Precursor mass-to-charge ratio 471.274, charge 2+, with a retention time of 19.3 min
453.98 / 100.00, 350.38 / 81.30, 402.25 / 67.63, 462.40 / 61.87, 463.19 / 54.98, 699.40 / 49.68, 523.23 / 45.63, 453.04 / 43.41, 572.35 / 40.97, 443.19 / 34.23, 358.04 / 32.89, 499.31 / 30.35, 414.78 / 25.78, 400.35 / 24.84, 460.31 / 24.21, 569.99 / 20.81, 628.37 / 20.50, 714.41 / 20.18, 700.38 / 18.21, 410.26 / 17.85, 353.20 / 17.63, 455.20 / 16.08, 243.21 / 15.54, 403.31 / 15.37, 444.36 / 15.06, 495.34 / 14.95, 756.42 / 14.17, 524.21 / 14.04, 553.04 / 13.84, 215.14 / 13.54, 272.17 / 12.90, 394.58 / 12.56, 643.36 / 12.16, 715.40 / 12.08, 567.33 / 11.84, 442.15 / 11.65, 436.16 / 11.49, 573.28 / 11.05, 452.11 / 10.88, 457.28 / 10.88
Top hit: LEAEVKPR
Estimated probability: 0.99
Modified residues: none
Elemental formula: C41H72N12O13
Intensity explained: 36%
Backbone bonds with an ion: 6 of 7
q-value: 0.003
Termini: one end was not made by the enzyme
Residues the ladder does not order: P7-R8
Ion assignments: 272.17 [y(2)] | 400.35 [y(3)] | 499.31 [y(4)] | 628.37 [y(5)] | 699.40 [y(6)] | 350.38 [y(6)^2] | 414.78 [y(7)^2] | 243.21 [b(2)] | 443.19 [b(4)] | 215.14 [a(2)] | 462.40 [precursor-H2O^2] | 700.38 [y(6)+i]

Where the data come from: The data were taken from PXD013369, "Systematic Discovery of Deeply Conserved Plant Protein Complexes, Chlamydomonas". Sampled organism(s): Chlamydomonas reinhardtii. Native lysis (liquid N2 grinding, freeze-thaw, NP40 buffer, sonication) or CelLytic PN nuclear extraction; SEC (BioSep-SEC-s4000) or mixed-bed ion exchange (PolyWAX-PolyWAX-PolyCAT); trypsin digestion (SP3 or in solution); C18 desalting; 75 min topspeed CID LC-MS/MS on Orbitrap Fusion or Fusion Lumos. Digestion protease: trypsin. Peptide fragmentation: CID. Fragment masses are of low resolution, good to about 0.5 m/z.